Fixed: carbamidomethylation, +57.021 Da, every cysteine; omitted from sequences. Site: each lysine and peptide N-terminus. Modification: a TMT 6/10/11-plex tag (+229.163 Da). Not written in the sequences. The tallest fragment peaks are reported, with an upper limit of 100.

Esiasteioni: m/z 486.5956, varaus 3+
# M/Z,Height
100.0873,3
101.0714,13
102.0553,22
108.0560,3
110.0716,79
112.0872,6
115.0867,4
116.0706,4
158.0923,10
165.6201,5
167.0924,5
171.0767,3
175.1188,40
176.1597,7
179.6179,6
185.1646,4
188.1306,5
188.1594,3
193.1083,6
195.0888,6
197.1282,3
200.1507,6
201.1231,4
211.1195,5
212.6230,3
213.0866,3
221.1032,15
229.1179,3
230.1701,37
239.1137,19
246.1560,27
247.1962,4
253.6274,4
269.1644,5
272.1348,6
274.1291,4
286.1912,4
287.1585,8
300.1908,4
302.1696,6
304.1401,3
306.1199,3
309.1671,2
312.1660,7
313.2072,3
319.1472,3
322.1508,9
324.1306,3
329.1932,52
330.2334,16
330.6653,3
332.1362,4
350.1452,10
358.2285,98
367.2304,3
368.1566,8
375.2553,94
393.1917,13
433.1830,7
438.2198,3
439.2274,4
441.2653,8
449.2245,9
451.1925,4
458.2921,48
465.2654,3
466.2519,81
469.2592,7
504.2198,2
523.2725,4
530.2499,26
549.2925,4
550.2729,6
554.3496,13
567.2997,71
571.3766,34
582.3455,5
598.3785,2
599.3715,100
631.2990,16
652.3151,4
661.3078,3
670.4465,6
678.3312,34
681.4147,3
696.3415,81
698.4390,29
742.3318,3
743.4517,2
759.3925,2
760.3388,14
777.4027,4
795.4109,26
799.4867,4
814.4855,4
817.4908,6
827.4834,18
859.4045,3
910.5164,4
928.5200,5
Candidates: {"QQLVETHM[Oxidation]AR": 0.99}
Calculated monoisotopic mass: 1456.7659 Da; Mass error: -0.7 ppm; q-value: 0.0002; Protein's organism: Homo sapiens
Labelled peaks: b3 (599.3715) | b1 (358.2285) | y4-64 (466.2519) | y6-64 (696.3415) | imm(H) (110.0716) | y5-64 (567.2997) | y3-64 (329.1932) | a2 (458.2921) | y1 (175.1188) | cleaved tag (230.1701) | a3 (571.3766) | b4 (698.4390) | y2 (246.1560) | y7-64 (795.4109) | y4 (530.2499) | imm(E) (102.0553) | int. TH (239.1137) | b5 (827.4834) | y5 (631.2990) | a1 (330.2334) | int. TH-18 (221.1032) | y6 (760.3388) | y3 (393.1917) | imm(Q) (101.0714) | y1-17 (158.0923) | int. ETH-18 (350.1452) | int. ETH (368.1566) | b2-17 (469.2592) | a4 (670.4465) | imm(R-17) (112.0872) | b3-17 (582.3455) | int. TH-28 (211.1195) | int. VE-28 (201.1231) | b6-18 (910.5164) | a5 (799.4867) | y6-18 (742.3318) | y7 (859.4045) | b4-17 (681.4147) | int. VE (229.1179) | precursor-64^3+ (465.2654)

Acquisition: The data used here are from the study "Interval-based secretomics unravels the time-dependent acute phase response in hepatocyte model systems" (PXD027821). Source species: Homo sapiens. Enzyme: trypsin. Instrument for these spectra: Q Exactive.